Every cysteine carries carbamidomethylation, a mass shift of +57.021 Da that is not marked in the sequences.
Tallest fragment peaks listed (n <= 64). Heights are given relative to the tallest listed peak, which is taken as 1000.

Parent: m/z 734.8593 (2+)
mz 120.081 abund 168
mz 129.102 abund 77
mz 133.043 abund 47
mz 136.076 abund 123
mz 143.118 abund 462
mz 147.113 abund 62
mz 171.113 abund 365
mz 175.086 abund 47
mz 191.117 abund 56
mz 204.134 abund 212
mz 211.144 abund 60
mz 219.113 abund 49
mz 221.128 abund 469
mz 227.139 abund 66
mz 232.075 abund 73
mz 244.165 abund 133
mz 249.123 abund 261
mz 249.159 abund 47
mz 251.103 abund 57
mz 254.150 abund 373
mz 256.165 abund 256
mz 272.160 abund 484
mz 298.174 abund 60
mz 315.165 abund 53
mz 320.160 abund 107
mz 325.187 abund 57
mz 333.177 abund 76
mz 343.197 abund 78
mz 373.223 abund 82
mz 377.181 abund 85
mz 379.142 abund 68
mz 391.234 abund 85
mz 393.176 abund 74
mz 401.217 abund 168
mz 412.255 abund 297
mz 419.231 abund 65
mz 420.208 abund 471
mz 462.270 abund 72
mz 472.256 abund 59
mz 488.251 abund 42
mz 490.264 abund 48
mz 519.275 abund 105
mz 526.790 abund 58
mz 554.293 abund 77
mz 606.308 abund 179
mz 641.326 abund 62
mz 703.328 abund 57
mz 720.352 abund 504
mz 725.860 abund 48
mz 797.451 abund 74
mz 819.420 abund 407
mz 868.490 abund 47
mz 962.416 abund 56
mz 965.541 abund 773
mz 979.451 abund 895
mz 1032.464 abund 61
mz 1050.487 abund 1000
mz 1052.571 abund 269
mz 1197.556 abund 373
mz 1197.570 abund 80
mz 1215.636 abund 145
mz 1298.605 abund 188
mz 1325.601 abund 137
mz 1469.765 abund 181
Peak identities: {"147.113": "y1", "204.134": "y2", "333.177": "y3", "420.208": "y4", "519.275": "y5", "606.308": "y6", "720.352": "y7", "819.420": "y8", "979.451": "y9", "1050.487": "y10", "1197.556": "y11", "1298.605": "y12", "171.113": "b2", "272.160": "b3", "419.231": "b4", "490.264": "b5", "129.102": "y1-18", "315.165": "y3-18", "703.328": "y7-17", "962.416": "y9-17", "254.150": "b3-18", "401.217": "b4-18", "472.256": "b5-18", "143.118": "a2", "244.165": "a3", "391.234": "a4", "462.270": "a5", "725.860": "precursor-18^2", "191.117": "int. FA-28", "219.113": "int. FA", "221.128": "int. TF-28", "232.075": "int. AC", "249.123": "int. TF", "320.160": "int. TFA", "379.142": "int. FAC", "120.081": "imm(F)", "133.043": "imm(C(cam))"}
Possible peptides:
1. GITFACVNSVSEGK (prob. 99%)
Modified residues: only the fixed ones | Molecular formula: C62H101N17O22S | Calculated mass: 1467.7028 Da | Precursor error: +0.9 ppm | Cleavages seen: 12 of 13 | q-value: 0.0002 | Neutral mass: 1467.704 Da

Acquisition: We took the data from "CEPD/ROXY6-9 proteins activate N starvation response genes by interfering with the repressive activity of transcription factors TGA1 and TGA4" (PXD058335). The biological source of the sample is Arabidopsis thaliana. Sample details: strain: Col-0; material: root; treatment: biotin 150 µM, 1 h; extract: streptavidin pull-down of biotinylated proteins. The proteins had been digested by trypsin. Instrument | Q Exactive HF. The software merged each recognised isotope cluster into one peak at charge 1.